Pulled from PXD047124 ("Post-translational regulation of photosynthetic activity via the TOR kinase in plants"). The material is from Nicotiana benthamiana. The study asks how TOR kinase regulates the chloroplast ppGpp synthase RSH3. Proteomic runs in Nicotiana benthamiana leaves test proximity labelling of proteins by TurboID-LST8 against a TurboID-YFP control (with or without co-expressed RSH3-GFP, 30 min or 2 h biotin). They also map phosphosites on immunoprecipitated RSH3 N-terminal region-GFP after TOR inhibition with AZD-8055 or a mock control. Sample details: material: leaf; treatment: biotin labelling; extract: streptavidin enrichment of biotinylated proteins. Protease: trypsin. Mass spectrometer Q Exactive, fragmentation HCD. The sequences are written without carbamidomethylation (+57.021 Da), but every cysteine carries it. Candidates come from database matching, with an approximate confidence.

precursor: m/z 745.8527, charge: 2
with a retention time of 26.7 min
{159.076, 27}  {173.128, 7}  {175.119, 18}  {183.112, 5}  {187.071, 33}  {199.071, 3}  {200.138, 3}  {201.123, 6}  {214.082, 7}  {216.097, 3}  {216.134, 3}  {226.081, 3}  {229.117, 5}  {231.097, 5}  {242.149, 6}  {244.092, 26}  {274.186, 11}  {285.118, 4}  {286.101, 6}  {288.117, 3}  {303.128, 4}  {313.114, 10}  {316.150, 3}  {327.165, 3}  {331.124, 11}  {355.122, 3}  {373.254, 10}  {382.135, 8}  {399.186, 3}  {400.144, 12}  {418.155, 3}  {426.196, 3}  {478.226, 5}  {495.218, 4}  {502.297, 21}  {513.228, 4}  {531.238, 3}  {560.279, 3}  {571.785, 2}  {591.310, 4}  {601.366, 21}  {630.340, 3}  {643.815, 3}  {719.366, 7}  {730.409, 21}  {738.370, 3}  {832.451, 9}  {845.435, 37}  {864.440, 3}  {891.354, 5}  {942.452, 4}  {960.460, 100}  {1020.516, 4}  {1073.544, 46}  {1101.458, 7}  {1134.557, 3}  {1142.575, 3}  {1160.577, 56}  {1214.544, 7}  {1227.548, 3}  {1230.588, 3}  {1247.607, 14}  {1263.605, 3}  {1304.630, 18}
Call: DAGSSLDDEVEVVR (high, 99%)
Mods: none | Mass error: +0.8 ppm | Matched intensity: 81% | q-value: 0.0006 | Termini: one end was not made by the enzyme
Assigned peaks:
ion	m/z
a2	159.076
internal SL-CO	173.128
y1	175.119
internal SL-H2O	183.112
b2	187.071
internal SL	201.123
a3	216.097
b3-H2O	226.081
internal LD	229.117
b3	244.092
y2	274.186
a4	303.128
b4-H2O	313.114
internal SLD	316.150
b4	331.124
y3	373.254
b5-H2O	400.144
b5	418.155
y4	502.297
b6-H2O	513.228
b6	531.238
y10-H2O^2+	571.785
y5	601.366
y12-H2O^2+	643.815
y6	730.409
y7	845.435
y8-H2O	942.452
y8	960.460
y9	1073.544
y10-H2O	1142.575
y10	1160.577
y11-NH3	1230.588
y11	1247.607
y12	1304.630